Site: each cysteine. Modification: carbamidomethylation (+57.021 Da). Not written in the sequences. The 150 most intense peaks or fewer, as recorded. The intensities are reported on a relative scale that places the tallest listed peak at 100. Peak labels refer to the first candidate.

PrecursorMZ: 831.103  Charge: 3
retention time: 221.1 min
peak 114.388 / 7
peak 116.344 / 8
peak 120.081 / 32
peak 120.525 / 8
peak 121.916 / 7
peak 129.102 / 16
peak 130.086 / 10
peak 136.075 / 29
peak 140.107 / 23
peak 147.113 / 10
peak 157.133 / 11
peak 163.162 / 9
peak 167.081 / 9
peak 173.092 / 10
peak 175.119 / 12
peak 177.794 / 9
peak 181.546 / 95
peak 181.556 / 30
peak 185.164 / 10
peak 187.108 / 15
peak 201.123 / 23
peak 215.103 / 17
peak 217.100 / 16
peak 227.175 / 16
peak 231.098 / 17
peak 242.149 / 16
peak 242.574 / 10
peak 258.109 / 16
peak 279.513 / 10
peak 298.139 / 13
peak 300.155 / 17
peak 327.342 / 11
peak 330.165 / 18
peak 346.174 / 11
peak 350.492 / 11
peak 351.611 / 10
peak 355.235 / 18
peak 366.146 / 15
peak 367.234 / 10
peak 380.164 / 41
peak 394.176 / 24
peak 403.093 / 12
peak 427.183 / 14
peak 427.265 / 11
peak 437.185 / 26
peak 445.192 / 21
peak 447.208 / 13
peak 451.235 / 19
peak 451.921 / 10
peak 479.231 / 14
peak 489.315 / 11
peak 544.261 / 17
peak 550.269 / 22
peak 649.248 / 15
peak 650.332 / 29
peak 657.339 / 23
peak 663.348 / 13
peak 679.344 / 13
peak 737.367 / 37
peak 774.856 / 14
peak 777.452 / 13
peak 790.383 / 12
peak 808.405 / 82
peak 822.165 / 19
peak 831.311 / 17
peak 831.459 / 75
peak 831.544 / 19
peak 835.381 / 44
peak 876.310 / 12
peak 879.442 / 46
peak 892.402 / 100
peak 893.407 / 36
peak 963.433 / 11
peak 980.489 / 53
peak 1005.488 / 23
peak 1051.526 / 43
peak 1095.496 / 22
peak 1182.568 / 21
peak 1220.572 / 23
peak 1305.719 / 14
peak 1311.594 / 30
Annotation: 892.402 y7, 835.381 y6, 893.407 y7 isotope, 120.081 imm F, 394.176 y3, 1220.572 y10, 1005.488 y8, 445.192 b4, 330.165 internal VTE, 355.235 internal ILQ, 215.103 b2, 544.261 b5, 129.102 y1-H2O, 187.108 a2, 427.183 b4-H2O, 298.139 b3-H2O, 147.113 y1, 130.086 y1-NH3
Candidate sequences:
1) DVTEVLILQLFSQIGPCK[+56.0262]SCK (probable, 90%)
PTMs: propionylation on K18 | Molecular formula: C110H183N27O34S2 | Backbone bonds with an ion: 9 of 20 | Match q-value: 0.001 | Source protein: Nucleolysin TIAR (TIAL1, Q01085) | Position in protein: 19-39 | Organism: Homo sapiens | Neutral mass: 2490.287 Da

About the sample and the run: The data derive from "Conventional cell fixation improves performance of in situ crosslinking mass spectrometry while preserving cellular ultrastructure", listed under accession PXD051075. The study covers Escherichia coli and Homo sapiens. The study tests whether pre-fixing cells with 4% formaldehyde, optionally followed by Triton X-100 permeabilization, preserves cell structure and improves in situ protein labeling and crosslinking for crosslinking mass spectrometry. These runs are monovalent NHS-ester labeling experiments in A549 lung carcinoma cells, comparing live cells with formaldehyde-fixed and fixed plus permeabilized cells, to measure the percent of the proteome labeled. Sample details: strain: A549; material: cells; treatment: 4% formaldehyde fixation; dose: 1 mM labeling reagent; time: 30 min labeling; medium: Ham's F-12K with 10% FBS. Digested with trypsin. Fragmentation was carried out by HCD, with Orbitrap Eclipse as the instrument.